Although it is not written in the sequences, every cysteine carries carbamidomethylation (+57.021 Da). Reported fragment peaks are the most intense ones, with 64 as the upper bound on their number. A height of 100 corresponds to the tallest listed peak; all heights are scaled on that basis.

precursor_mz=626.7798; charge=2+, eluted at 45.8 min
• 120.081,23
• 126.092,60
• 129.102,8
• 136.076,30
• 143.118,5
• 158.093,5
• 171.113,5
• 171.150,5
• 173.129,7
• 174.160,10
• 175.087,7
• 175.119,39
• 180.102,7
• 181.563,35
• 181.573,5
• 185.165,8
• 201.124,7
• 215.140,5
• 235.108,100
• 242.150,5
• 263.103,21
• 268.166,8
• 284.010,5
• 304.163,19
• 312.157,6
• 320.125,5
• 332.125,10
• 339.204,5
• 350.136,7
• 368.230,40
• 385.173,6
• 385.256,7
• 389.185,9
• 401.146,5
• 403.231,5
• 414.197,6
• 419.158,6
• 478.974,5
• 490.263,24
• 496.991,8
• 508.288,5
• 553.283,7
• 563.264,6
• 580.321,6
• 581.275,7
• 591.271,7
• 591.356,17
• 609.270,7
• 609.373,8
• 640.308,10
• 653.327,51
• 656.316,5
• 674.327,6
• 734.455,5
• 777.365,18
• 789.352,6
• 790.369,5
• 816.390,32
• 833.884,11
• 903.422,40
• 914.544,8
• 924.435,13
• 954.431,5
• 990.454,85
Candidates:
- DFSSYYSVER (firm, 99%)
Elemental formula: C56H77N13O20
Calculated mass: 1251.5408 Da
Precursor error: +3.4 ppm
Cleavages seen: 8 of 9
Source protein: Uncharacterized protein YMR209C (YMR209C, Q03648)
Residues: 216-225
Taxon: Saccharomyces cerevisiae
Neutral mass: 1251.545 Da
Residues whose order the peaks leave open: D1-F2
Peak annotations:
y1: 175.119
y2: 304.163
y3: 403.231
y4: 490.263
y5: 653.327
y6: 816.390
y7: 903.422
y8: 990.454
b2: 263.103
b3: 350.136
y1-NH3: 158.093
b3-H2O: 332.125
b4-H2O: 419.158
a2: 235.108
Imm-F: 120.081
Imm-Y: 136.076

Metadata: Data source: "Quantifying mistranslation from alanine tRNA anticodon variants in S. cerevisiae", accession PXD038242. The analysed material came from Saccharomyces cerevisiae. Recorded for this sample: material: cells; medium: medium lacking leucine and uracil. The protease used was trypsin. MS instrument: Orbitrap Eclipse | fragmentation: HCD.